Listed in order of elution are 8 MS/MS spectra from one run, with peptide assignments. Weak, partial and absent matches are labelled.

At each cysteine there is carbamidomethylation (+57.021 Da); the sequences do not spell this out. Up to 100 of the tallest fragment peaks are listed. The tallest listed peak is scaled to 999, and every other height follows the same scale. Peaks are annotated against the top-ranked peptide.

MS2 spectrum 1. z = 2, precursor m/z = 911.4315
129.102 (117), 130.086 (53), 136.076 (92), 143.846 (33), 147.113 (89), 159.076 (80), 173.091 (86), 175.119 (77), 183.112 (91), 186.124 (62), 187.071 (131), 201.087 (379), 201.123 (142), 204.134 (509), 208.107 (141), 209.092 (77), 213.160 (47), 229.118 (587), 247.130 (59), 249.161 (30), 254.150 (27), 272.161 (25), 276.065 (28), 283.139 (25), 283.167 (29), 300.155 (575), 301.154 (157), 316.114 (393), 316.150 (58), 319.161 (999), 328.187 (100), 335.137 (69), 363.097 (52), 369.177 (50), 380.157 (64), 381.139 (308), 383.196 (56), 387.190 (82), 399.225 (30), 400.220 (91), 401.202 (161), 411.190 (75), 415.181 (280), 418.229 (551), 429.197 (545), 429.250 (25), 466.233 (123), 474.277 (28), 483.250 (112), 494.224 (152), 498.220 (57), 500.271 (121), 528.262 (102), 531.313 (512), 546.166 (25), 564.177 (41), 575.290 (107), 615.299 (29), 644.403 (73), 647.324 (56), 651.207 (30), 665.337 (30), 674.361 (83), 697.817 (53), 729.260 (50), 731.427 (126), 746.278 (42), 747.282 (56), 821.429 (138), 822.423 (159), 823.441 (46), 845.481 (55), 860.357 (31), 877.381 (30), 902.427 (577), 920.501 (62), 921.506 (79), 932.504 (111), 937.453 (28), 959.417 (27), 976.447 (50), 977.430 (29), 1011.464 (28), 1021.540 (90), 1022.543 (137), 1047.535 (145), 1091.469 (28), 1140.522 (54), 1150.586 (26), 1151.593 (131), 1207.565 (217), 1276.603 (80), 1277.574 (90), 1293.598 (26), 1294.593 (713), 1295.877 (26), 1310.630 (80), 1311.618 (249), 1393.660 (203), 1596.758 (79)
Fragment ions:
175.12 y1
208.11 b2-H2O
209.09 b2-NH3
283.14 b3
494.22 b5-NH3
575.29 y5
674.36 y6
821.43 y7
902.43 prec-NH3 2+
920.50 y8
921.51 y8 13C
1021.54 y9
1022.54 y9 13C
1150.59 y10
1151.59 y10 13C
1293.60 y11-NH3
1294.59 y11-NH3 13C
1310.63 y11
Likeliest peptide: QPGEVCETVFVNNTAR with an M+1 precursor
Estimated probability: 80%
Next best: none of these 20%
Observed mass: 1820.848 Da (M+1 peak)

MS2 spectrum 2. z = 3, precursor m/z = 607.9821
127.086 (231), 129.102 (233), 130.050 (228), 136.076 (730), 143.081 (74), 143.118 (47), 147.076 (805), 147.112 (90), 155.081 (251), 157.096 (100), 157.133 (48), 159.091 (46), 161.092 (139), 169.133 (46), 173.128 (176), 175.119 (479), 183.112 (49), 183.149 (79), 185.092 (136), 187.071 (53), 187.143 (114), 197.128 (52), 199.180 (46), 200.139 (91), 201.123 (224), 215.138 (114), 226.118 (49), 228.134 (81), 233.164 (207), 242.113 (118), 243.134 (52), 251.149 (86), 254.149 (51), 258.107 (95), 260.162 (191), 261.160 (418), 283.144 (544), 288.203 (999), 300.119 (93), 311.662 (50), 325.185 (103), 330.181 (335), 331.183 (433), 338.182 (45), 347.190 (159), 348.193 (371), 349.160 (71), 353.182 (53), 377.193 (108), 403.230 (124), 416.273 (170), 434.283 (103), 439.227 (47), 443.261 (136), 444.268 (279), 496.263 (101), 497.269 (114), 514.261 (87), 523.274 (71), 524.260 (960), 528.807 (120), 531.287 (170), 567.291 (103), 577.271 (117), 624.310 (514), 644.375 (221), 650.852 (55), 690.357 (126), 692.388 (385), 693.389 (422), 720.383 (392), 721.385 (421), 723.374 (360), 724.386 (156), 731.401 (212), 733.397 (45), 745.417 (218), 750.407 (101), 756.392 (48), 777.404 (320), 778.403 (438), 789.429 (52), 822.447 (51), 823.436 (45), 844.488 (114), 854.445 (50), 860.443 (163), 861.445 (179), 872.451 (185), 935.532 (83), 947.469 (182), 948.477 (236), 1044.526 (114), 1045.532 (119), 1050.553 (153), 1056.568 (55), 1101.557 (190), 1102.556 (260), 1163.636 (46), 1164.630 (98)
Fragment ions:
136.08 Y immonium
175.12 y1
283.14 a2
338.18 y2
353.18 y6-H2O 2+
439.23 y3
567.29 y4
624.31 y5
650.85 y11 2+
723.37 y6
756.39 y13 2+
822.45 y7
935.53 y8
1050.55 y9
1163.64 y10
Likeliest peptide: FYPNHLDLVVGQTYR
Estimated probability: 99%
Molecular formula: C85H124N22O23
Cleavages seen: 12 of 14
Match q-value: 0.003
Observed mass: 1820.924 Da
Termini: one end was not made by the enzyme
Residues whose order the peaks leave open: F1-Y2, P3-N4

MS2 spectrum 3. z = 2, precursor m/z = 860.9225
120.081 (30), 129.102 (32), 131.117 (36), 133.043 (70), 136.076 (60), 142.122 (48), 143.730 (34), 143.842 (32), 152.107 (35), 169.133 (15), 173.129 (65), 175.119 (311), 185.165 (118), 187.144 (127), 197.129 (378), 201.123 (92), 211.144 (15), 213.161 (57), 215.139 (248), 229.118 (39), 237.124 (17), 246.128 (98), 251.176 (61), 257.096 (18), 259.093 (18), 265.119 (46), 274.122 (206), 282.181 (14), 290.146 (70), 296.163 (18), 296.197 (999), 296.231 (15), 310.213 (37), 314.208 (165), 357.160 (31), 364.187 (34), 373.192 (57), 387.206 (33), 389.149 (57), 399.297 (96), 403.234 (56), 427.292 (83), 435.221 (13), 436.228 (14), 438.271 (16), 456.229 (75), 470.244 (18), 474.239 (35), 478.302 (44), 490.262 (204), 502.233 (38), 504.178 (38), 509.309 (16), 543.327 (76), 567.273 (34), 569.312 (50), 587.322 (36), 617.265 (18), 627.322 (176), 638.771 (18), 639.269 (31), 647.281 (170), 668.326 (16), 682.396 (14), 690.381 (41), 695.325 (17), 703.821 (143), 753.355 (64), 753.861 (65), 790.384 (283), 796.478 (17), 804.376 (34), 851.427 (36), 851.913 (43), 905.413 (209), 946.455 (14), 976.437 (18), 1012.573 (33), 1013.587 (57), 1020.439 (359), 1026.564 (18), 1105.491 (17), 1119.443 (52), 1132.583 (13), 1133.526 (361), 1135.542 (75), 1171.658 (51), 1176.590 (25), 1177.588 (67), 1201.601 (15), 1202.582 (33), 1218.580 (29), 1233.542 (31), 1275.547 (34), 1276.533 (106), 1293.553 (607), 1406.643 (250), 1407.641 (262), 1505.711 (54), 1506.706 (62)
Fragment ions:
133.04 C(cam) immonium
136.08 Y immonium
173.13 int(TV-CO)
175.12 y1
185.17 int(VI-CO)
187.14 a2
197.13 b2-H2O
201.12 int(TV)
213.16 int(VI)
215.14 b2
229.12 int(LD)
246.13 int(IC-CO)
274.12 int(IC)
290.15 y2
296.20 b3-H2O
314.21 b3
373.19 int(VIC)
387.21 int(ICL)
389.15 int(CLD)
399.30 a4
403.23 y3
427.29 b4
474.24 int(TVIC)
490.26 y4
502.23 int(ICLD)
504.18 int(CLDD)
569.31 b5-H2O
587.32 b5
627.32 y5
638.77 y10-NH3 2+
639.27 y10-NH3 2+ 13C
647.28 y10 2+
682.40 b6-H2O
703.82 y11 2+
753.36 y12 2+
753.86 y12 2+ 13C
790.38 y6
851.43 prec-H2O 2+
851.91 prec-NH3 2+
905.41 y7
1020.44 y8
1133.53 y9
1275.55 y10-H2O
1276.53 y10-NH3
1293.55 y10
1406.64 y11
1407.64 y11 13C
1505.71 y12
1506.71 y12 13C
Likeliest peptide: LTVICLDDYHSLDR with an M+1 precursor
Estimated probability: 99%
Molecular formula: C74H118N20O25S
Cleavages seen: 12 of 13
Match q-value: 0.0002
Observed mass: 1719.830 Da (M+1 peak)
Residues whose order the peaks leave open: L1-T2

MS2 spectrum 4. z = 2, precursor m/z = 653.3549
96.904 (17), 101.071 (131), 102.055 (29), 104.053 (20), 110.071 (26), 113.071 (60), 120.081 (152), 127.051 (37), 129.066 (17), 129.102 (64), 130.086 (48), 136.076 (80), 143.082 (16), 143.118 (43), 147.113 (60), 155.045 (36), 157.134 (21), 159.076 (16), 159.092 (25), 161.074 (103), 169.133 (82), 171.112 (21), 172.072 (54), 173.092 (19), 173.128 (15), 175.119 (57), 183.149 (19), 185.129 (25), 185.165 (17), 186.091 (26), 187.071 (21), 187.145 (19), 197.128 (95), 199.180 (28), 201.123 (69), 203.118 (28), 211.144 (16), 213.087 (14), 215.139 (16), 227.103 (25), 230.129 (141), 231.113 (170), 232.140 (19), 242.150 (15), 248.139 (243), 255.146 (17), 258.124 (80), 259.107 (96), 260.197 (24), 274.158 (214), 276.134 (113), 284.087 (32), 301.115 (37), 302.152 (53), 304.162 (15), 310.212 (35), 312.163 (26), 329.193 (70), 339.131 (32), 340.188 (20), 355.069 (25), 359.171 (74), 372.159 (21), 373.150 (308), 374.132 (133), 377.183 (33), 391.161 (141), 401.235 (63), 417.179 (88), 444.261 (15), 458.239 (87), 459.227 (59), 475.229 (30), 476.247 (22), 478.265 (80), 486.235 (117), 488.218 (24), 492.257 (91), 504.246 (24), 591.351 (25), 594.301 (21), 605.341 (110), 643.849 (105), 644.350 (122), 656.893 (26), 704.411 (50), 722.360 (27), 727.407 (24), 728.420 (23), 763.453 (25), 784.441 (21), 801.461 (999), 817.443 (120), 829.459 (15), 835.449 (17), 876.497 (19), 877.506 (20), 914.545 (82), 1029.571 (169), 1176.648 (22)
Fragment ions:
101.07 a1
120.08 F immonium
136.08 Y immonium
169.13 int(PV-CO)
175.12 y1
183.15 int(IP-CO)
197.13 int(PV)
211.14 int(IP)
248.14 a2
255.15 y2-NH3
258.12 b2-H2O
259.11 b2-NH3
276.13 b2
310.21 int(IPV)
312.16 y3-NH3
329.19 y3
373.15 b3-H2O
374.13 b3-NH3
391.16 b3
401.24 y7 2+
475.23 y4-NH3
476.25 a4
486.24 b4-H2O
492.26 y4
504.25 b4
605.34 y5
643.85 prec-H2O 2+
644.35 prec-H2O 2+ 13C
704.41 y6
784.44 y7-NH3
801.46 y7
914.55 y8
1029.57 y9
1176.65 y10
Likeliest peptide: QFDIPVIYGPR with an M+1 precursor
Estimated probability: 99%
Molecular formula: C62H93N15O16
Cleavages seen: 9 of 10
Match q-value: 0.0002
Observed mass: 1304.695 Da (M+1 peak)
Residues whose order the peaks leave open: G9-P10

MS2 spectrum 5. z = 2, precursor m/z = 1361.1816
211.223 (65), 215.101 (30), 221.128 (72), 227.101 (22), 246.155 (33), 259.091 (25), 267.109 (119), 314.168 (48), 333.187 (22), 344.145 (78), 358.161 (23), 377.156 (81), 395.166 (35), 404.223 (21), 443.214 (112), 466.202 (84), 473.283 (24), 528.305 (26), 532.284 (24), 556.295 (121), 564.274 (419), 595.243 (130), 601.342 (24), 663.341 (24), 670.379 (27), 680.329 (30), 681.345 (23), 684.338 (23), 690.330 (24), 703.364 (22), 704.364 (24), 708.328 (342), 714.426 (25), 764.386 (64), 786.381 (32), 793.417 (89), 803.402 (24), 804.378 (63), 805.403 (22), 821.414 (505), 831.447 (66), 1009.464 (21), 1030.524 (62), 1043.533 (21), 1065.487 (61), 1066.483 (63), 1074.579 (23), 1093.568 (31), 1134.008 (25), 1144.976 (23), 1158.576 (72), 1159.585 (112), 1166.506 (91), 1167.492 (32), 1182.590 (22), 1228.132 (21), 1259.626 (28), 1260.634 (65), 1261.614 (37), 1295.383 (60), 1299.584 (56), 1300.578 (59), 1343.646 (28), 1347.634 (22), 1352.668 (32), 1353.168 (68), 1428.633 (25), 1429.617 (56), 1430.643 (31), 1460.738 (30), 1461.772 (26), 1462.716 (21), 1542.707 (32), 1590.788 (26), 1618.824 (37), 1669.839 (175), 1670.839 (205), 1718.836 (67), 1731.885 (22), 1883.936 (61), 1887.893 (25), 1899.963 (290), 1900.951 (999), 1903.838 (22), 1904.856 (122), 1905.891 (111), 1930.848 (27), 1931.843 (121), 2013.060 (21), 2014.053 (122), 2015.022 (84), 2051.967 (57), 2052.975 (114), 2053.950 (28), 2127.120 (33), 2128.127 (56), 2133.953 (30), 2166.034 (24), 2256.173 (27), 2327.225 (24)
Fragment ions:
267.11 b2
333.19 y3
377.16 b3-H2O
395.17 b3
404.22 y4
466.20 b4
532.28 y5
595.24 b5
690.33 b6-H2O
708.33 b6
793.42 a7
803.40 b7-H2O
804.38 b7-NH3
821.41 b7
831.45 y7
1159.59 b20 2+
1228.13 y22 2+
1347.63 b12
1352.67 prec-NH3 2+
1353.17 prec-NH3 2+ 13C
1430.64 b13-H2O
1618.82 y14
1883.94 y17-NH3
1900.95 y17
2014.05 y18
2127.12 y19
2128.13 y19 13C
2256.17 y20
2327.23 y21
Likeliest peptide: HEQAELIPANN[+0.9840]ETSLLEWLQATGR
Estimated probability: 70%
Next best: HEQAELIPAN[+0.9840]NETSLLEWLQATGR 15%; none of these 15%
Observed mass: 2720.349 Da

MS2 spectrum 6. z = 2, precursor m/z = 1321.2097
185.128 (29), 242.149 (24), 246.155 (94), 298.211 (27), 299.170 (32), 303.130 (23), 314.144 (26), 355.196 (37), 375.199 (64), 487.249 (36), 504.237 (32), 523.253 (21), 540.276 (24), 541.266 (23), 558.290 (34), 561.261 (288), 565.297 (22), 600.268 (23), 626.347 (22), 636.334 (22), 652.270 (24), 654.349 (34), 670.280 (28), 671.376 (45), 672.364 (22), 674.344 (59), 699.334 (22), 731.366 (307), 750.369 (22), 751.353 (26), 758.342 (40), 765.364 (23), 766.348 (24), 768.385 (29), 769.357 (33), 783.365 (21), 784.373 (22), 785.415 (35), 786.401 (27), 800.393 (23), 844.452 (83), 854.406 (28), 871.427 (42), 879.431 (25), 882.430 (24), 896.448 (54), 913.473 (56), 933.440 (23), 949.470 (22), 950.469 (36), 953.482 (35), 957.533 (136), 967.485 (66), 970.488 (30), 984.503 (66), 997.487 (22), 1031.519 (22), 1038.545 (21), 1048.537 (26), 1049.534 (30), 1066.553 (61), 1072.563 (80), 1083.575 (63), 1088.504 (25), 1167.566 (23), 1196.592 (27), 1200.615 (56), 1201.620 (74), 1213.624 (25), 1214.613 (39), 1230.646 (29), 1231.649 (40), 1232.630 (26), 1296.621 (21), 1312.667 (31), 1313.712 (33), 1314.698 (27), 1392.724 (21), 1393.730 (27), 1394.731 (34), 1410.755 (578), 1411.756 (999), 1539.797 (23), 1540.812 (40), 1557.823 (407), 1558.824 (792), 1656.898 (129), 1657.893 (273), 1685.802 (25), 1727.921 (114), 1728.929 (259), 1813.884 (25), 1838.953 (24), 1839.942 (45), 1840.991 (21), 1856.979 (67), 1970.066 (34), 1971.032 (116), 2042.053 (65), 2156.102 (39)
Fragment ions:
185.13 b2
242.15 int(LQ)
246.16 y2
298.21 b3
299.17 int(QAV)
303.13 int(STN)
314.14 int(ANQ)
375.20 y3
504.24 y4
561.26 y5
654.35 b7-NH3
671.38 b7
674.34 y6
731.37 y7
768.39 b8-NH3
785.42 b8
844.45 y8
896.45 b9-NH3
913.47 b9
957.53 y9
967.49 b10-NH3
984.50 b10
1066.55 b11-NH3
1072.56 y10
1083.58 b11
1200.62 y11
1201.62 y11 13C
1213.62 b12-NH3
1230.65 b12
1231.65 b12 13C
1313.71 y12
1393.73 y13-NH3
1394.73 y13-NH3 13C
1410.76 y13
1411.76 y13 13C
1539.80 y14-H2O
1540.81 y14-NH3
1557.82 y14
1558.82 y14 13C
1656.90 y15
1657.89 y15 13C
1727.92 y16
1728.93 y16 13C
1838.95 y17-NH3
1839.94 y17-NH3 13C
Likeliest peptide: LALSTNANQAVFPLQDLLGLGEEAR with an M+1 precursor
Estimated probability: 80%
Next best: LALSTNANQAVFPLQ[+0.9840]DLLGLGEEAR 20%
Observed mass: 2640.405 Da (M+1 peak)

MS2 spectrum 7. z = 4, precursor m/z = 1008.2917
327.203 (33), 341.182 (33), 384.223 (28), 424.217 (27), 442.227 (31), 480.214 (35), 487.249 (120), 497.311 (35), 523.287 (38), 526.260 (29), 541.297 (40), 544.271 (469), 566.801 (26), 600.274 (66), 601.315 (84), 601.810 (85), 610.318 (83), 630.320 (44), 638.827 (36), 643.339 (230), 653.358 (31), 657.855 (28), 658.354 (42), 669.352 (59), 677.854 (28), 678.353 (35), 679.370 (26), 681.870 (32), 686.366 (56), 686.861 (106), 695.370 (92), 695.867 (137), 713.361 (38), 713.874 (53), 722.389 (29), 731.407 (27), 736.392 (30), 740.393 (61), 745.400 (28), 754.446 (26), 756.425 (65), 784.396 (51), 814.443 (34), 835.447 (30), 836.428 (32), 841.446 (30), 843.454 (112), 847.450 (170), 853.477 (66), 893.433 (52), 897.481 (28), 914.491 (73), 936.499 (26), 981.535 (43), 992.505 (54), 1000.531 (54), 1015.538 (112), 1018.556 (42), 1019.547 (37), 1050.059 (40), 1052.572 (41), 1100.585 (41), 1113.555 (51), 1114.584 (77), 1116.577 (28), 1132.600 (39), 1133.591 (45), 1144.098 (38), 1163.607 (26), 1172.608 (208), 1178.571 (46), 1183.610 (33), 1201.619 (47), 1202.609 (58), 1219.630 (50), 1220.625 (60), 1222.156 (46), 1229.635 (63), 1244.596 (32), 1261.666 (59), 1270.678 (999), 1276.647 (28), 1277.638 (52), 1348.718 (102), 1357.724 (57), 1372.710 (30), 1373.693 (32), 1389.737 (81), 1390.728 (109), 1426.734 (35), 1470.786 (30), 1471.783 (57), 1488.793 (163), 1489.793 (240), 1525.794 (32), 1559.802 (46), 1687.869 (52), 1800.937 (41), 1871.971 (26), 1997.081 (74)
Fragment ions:
327.20 b3
341.18 int(PVGS)
384.22 b4
442.23 int(PVGST)
487.25 y5
497.31 b5
526.26 y6-H2O
541.30 int(PVGSTV)
544.27 y6
566.80 b10 2+
601.32 b11-H2O 2+
601.81 b11-NH3 2+
610.32 b11 2+
643.34 y7
657.86 b12-H2O 2+
658.35 b12-NH3 2+
679.37 y14 2+
686.37 b13-H2O 2+
686.86 b13-NH3 2+
695.37 b13 2+
695.87 b13 2+ 13C
736.39 b14-NH3 2+
754.45 b7
756.43 y8
843.45 y9
847.45 y26 3+
914.49 y10
936.50 y19 2+
1000.53 y20 2+
1015.54 y11
1018.56 b9
1050.06 y21 2+
1100.59 y22 2+
1114.58 b22 2+
1132.60 b10
1144.10 y23 2+
1163.61 y24-H2O 2+
1172.61 y24 2+
1201.62 b11-H2O
1202.61 b11-NH3
1219.63 b11
1220.63 b11 13C
1222.16 y25 2+
1229.64 y13
1261.67 b25-H2O 2+
1270.68 b25 2+
1348.72 y28 2+
1357.72 y14
1372.71 b13-NH3
1389.74 b13
1470.79 b14-H2O
1471.78 b14-NH3
1488.79 b14
1489.79 b14 13C
1559.80 y16
1687.87 y17
1800.94 y18
1871.97 y19
Likeliest peptide: VLNGLKETYNSLGVPVGSTVQAIQAMKDVTASLVGPDAGK with an M+2 precursor
Estimated probability: 99%
Molecular formula: C176H295N47O58S
Cleavages seen: 30 of 39
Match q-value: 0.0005
Observed mass: 4029.138 Da (M+2 peak)
Residues whose order the peaks leave open: V1-N3, K6-E7, T8-Y9, D28-V29, P36-K40

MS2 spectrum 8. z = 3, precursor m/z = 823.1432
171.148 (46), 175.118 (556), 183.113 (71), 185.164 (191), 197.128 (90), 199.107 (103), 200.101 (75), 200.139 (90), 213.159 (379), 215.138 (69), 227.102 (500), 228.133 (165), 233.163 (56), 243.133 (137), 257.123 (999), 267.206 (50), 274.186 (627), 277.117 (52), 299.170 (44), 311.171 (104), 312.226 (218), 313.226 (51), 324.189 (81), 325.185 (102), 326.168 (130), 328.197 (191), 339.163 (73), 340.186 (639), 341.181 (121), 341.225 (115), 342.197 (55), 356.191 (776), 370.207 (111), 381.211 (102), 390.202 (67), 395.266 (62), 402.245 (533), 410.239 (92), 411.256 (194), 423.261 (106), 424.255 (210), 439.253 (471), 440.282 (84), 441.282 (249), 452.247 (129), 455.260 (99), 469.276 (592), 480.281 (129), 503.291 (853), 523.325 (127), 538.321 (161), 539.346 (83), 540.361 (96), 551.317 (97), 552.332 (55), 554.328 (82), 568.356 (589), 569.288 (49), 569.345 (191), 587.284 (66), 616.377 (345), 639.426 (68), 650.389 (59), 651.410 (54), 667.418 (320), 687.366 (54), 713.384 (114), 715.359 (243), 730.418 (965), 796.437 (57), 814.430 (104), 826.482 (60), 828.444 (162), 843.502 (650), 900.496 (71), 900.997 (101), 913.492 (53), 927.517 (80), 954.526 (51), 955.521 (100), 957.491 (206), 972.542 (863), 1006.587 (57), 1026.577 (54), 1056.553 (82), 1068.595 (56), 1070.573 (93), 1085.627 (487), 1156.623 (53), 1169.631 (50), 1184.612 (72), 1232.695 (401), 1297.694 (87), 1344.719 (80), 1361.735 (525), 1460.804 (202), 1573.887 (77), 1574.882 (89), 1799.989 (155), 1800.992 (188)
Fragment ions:
175.12 y1
185.16 int(VL-CO)
197.13 int(VP)
199.11 int(PE-CO)
200.10 int(AQ)
200.14 int(QV-CO)
213.16 int(VL)
215.14 int(LT)
227.10 int(PE)
228.13 int(QV)
243.13 int(EL)
257.12 b3
274.19 y2
277.12 int(EF)
299.17 int(AQV)
312.23 int(VLV)
326.17 int(VPE)
328.20 a4
339.16 b4-NH3
340.19 int(PEL)
356.19 b4
390.20 int(EFL)
402.25 y3
439.25 int(VPEL)
440.28 int(QVLV)
441.28 a5
452.25 b5-NH3
469.28 b5
503.29 y4
551.32 b6-NH3
616.38 y5
650.39 b7-NH3
713.38 y6-NH3
715.36 int(PELVEF)
730.42 y6
826.48 y7-NH3
843.50 y7
900.50 y15 2+
901.00 y15 2+ 13C
954.53 y8-H2O
955.52 y8-NH3
972.54 y8
1006.59 b10
1068.60 y9-NH3
1085.63 y9
1232.70 y10
1344.72 y11-NH3
1361.74 y11
1460.80 y12
1573.89 y13
1574.88 y13 13C
1799.99 y15
1800.99 y15 13C
Likeliest peptide: GAQVLVVPELVEFLELNLTQVR with an M+1 precursor
Estimated probability: 99%
Molecular formula: C113H188N28O33
Cleavages seen: 17 of 21
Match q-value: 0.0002
Observed mass: 2466.408 Da (M+1 peak)
Residues whose order the peaks leave open: G1-Q3, P8-E9

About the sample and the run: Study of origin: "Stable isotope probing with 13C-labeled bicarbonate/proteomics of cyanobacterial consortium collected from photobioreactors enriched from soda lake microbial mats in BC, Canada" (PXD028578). Cell pellets lysed in SDT buffer with bead beating and heating; FASP tryptic digestion; nanoLC on 50 cm PepMap C18 column, 260 min gradient, Q Exactive Plus Orbitrap; 13C/12C of peptides by Calis-p. Recorded for this sample: organism: cyanobacterial consortium (Candidatus Phormidium alkaliphilum with heterotrophic bacteria); material: cell pellet; treatment: 13C-bicarbonate (2% 13C); setting: stirred photobioreactor, 16:8 h light:dark. Digest: trypsin. The fragmentation method was HCD.